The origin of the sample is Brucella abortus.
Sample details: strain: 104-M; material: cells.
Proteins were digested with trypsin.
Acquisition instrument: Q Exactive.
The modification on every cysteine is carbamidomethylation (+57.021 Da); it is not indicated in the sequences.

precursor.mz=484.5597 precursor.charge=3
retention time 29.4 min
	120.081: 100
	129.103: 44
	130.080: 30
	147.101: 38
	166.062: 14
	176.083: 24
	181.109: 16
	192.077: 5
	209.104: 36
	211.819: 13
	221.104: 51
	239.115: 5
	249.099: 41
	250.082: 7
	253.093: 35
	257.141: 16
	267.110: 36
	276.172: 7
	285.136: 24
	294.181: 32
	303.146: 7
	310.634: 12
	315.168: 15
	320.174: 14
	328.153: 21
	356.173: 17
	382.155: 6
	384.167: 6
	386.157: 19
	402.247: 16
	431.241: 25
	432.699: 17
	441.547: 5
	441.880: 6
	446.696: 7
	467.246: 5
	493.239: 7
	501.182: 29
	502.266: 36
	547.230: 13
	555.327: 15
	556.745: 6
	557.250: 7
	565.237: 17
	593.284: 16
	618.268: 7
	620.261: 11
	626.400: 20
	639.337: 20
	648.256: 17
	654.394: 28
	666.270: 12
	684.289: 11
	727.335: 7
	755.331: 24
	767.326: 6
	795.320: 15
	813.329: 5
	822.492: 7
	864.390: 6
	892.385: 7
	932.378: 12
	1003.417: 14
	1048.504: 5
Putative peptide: EHHDFFHAHFK [very high]
PTMs: none | Formula: C69H86N20O16 | Protein: 6,7-dimethyl-8-ribityllumazine synthase 2 (ribH2, P61711) | Location: 124-134 | Organism: Brucella abortus | Neutral mass: 1450.657 Da | Order not shown by the fragments: H7-A8, F10-K11
Ion assignments: 294.181 (y2), 431.241 (y3), 639.337 (y5), 320.174 (y5^2), 467.246 (y7^2), 1048.504 (y8), 593.284 (y9^2), 441.547 (y10^3), 267.110 (b2), 666.270 (b5), 813.329 (b6), 129.103 (y1-H2O), 276.172 (y2-H2O), 249.099 (b2-H2O), 386.157 (b3-H2O), 501.182 (b4-H2O), 648.256 (b5-H2O), 795.320 (b6-H2O), 932.378 (b7-H2O), 1003.417 (b8-H2O), 239.115 (a2), 356.173 (int. FHA), 547.230 (int. HDFF), 120.081 (imm F), 441.880 (y10^3 M+1)